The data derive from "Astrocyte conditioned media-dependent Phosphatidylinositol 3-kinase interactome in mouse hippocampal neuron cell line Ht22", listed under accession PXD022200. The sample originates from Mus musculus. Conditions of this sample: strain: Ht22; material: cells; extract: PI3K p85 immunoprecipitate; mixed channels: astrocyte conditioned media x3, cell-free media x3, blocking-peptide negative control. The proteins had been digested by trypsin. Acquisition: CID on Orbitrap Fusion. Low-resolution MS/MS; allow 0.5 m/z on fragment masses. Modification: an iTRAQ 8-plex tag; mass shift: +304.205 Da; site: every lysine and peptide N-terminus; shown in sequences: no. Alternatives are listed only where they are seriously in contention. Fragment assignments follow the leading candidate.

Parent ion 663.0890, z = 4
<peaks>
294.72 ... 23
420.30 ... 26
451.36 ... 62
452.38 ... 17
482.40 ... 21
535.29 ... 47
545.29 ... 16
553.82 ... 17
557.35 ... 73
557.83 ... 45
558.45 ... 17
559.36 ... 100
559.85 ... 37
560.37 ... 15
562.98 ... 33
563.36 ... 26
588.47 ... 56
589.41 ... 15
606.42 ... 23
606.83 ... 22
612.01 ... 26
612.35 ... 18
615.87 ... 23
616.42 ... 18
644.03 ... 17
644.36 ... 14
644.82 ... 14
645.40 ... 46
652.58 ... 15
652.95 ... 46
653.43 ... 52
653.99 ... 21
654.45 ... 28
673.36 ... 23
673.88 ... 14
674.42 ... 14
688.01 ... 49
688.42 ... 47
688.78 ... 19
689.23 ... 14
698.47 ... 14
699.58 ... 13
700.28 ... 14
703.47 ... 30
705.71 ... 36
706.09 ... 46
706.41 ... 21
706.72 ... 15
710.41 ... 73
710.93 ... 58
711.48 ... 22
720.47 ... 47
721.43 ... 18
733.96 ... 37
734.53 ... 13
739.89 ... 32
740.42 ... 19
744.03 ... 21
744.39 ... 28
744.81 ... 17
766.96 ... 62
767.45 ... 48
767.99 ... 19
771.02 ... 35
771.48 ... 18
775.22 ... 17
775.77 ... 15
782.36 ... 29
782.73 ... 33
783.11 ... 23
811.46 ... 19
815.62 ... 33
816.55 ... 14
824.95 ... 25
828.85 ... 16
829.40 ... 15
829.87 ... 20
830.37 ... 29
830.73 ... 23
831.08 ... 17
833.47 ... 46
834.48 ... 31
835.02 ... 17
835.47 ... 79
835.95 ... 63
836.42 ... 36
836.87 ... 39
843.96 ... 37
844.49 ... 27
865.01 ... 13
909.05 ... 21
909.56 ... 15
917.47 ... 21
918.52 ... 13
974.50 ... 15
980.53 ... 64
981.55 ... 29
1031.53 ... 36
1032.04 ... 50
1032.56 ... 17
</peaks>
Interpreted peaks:
mz,ion
451.36,y1 +K
588.47,y2 +H
703.47,y3 +D
816.55,y4 +L
652.95,y8++
710.41,y9++ +D
766.96,y10++ +I
835.47,y11++ +H
706.09,y15+++
420.30,b1 +D
535.29,b2 +D
720.47,b4 +GQ
833.47,b5 +L
980.53,b6 +F
559.36,b7++ +H
615.87,b8++ +I
673.36,b9++ +D
843.96,b12++ +FGH
917.47,b13++ +F
1031.53,b15++ +LD
452.38,y1 isotope
589.41,y2 isotope
721.43,b4 isotope
834.48,b5 isotope
981.55,b6 isotope
What it could be:
* DDGQLFHIDFGHFLDHK (0.99)
Elemental formula: C108[13C]14H177N31[15N]2O33 | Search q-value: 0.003 | From protein: Phosphatidylinositol 4,5-bisphosphate 3-kinase catalytic subunit alpha isoform (Pik3ca, P42337) | Protein positions: 925-941 | Organism: Mus musculus | Neutral mass: 2648.327 Da | Stretches of unproven order: G3-Q4, F10-H12